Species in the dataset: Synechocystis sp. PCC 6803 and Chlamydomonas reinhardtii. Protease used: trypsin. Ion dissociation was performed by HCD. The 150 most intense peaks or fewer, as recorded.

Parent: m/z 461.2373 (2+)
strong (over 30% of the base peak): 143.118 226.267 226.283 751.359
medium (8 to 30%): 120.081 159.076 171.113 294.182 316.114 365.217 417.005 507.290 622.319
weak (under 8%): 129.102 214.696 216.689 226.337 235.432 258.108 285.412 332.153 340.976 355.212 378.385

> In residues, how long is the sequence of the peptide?
Number of residues: 9.

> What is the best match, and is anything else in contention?
1. GLEDAAAFK | 0.99

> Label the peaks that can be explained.
immonium F at 120.081, y1-H2O at 129.102, a2 at 143.118, b2 at 171.113, int(DAA) at 258.108, y2 at 294.182, int(EDA) at 316.114, y3 at 365.217, y5 at 507.290, y6 at 622.319, y7 at 751.359

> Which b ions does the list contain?
b2.

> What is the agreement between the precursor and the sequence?
m/z calculated: 461.2374. Resulting error: -0.3 ppm.